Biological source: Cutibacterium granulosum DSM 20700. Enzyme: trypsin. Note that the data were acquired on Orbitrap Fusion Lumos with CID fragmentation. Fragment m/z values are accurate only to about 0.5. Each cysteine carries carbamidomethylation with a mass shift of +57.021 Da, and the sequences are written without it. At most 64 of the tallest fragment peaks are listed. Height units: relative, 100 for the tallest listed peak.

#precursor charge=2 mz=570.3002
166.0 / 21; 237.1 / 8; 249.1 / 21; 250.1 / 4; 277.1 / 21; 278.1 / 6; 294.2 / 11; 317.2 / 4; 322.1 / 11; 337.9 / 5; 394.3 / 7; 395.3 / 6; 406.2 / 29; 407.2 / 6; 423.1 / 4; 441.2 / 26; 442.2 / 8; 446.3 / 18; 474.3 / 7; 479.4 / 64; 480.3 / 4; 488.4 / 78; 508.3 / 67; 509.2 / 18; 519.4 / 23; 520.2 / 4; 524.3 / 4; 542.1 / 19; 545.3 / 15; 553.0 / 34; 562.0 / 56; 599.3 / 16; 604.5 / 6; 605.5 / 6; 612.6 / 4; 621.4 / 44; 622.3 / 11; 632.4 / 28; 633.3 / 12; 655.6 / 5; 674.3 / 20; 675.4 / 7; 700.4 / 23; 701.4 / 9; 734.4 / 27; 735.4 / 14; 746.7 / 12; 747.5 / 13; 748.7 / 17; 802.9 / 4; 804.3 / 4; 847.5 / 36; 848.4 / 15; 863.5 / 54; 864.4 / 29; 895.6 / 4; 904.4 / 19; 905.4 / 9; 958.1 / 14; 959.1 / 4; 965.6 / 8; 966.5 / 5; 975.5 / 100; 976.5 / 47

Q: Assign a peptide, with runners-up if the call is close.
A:
1) LYELIWM[+15.9949]R (confidence 99%)

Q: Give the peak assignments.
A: 249.1 -> a2+, 277.1 -> b2+, 322.1 -> y2+, 406.2 -> b3+, 407.2 -> b3+ M+1, 508.3 -> y3+, 509.2 -> y3+ M+1, 519.4 -> b4+, 520.2 -> b4+ M+1, 621.4 -> y4+, 622.3 -> y4+ M+1, 632.4 -> b5+, 633.3 -> b5+ M+1, 734.4 -> y5+, 735.4 -> y5+ M+1, 863.5 -> y6+, 864.4 -> y6+ M+1, 965.6 -> b7+, 966.5 -> b7+ M+1

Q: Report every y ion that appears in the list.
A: y2, y3, y4, y5 and y6.

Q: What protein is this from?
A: DNA topoisomerase 1 (topA, A0A9X5R1Q4), residues 394 to 401 (other genes whose proteins hold it: 1).

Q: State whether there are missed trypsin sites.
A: No missed cleavages.

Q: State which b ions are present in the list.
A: b2, b3, b4, b5 and b7.